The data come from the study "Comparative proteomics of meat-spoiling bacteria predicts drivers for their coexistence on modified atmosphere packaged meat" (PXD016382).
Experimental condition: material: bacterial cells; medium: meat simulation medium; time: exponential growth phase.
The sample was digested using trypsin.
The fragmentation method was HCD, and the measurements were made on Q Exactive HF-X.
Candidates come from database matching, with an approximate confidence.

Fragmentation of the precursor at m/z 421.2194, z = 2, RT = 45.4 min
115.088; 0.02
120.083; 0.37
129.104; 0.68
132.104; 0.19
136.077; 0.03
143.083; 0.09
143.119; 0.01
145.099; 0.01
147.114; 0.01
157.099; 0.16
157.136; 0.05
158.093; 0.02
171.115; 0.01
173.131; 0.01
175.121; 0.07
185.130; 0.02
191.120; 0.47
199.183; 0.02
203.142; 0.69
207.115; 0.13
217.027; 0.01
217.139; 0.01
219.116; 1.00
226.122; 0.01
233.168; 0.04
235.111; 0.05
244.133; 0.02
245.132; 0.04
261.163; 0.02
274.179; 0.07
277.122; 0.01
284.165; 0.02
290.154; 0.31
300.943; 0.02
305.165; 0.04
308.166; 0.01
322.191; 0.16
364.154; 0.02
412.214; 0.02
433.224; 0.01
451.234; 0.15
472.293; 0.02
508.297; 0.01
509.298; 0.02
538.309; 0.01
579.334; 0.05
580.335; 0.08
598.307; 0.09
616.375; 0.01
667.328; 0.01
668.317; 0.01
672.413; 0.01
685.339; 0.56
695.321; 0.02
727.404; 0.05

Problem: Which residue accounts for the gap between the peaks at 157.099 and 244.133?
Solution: They sit 87.034 apart, and that matches serine (S) (residue mass 87.032).

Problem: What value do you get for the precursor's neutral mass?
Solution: Applying (m/z − 1.00728) × 2 yields 840.424 Da.

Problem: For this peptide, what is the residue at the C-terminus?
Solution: Arginine, R.

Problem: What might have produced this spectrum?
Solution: GVSFEFR, probability 0.99

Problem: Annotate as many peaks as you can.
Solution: 175.12 is y1; 322.19 is y2; 451.23 is y3; 598.31 is y4; 685.34 is y5; 157.10 is b2; 244.13 is b3; 158.09 is y1-NH3; 305.17 is y2-NH3; 433.22 is y3-H2O; 667.33 is y5-H2O; 668.32 is y5-NH3; 226.12 is b3-H2O; 129.10 is a2; 412.21 is parent-H2O(2+); 364.15 is internal SFE; 120.08 is imm(F)

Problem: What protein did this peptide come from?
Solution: Cytochrome d ubiquinol oxidase subunit II (cydB, A0AB35G054, Leuconostoc gelidum), residues 98 to 104 (not unique: other genes encoding it, 5).

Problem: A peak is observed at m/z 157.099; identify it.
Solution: m/z 157.099 is identified as b2, representing the first 2 residues (GV), charge 1+.